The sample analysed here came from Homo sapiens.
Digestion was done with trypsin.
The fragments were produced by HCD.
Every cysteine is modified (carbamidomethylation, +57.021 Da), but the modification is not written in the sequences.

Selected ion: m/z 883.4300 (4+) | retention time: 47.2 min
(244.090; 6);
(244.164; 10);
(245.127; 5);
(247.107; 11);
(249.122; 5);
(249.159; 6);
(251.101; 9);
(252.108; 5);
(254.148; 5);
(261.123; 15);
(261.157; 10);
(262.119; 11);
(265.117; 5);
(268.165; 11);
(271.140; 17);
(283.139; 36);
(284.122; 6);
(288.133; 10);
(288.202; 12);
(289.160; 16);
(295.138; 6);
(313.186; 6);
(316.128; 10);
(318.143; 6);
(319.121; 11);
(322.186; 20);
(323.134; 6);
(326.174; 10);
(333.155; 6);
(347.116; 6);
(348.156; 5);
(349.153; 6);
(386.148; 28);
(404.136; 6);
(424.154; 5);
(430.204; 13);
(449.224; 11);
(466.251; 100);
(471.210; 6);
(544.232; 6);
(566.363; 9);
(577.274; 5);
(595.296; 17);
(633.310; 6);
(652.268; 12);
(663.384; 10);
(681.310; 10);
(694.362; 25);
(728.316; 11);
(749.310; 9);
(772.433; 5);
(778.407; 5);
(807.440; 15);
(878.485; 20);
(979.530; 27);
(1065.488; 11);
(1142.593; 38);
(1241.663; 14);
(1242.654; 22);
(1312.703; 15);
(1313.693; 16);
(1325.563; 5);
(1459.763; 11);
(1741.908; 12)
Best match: LDPQCWGVNVQPYSGSPANFAVYTALVEPHGR as its M+1 isotope (prob. 0.85); or something unlisted (prob. 0.15)
Mods: only the fixed ones | Elemental formula: C159H233N43O47S | Calculated mass: 3528.6885 Da | Protein: Serine hydroxymethyltransferase, cytosolic (SHMT1, P34896) | Protein positions: 106-137 | Protein's organism: Homo sapiens | Measured neutral mass: 3529.691 Da (M+1 peak)
Marked peaks:
m/z 247.107: int. YT-H2O
m/z 251.101: int. YS
m/z 261.123: int. PY
m/z 262.119: int. NF
m/z 265.117: int. YT
m/z 271.140: int. GVN
m/z 283.139: int. PAN
m/z 313.186: int. VNV
m/z 319.121: int. CW-CO
m/z 326.174: b3
m/z 333.155: int. ANF
m/z 347.116: int. CW
m/z 348.156: int. PYS
m/z 386.148: int. PQC
m/z 404.136: int. CWG
m/z 449.224: y4-NH3
m/z 466.251: y4
m/z 595.296: y5
m/z 694.362: y6
m/z 728.316: int. PQCWGV
m/z 778.407: y14-H2O++
m/z 807.440: y7
m/z 878.485: y8
m/z 979.530: y9
m/z 1142.593: y10
m/z 1241.663: y11
m/z 1312.703: y12
m/z 1459.763: y13
m/z 1741.908: y16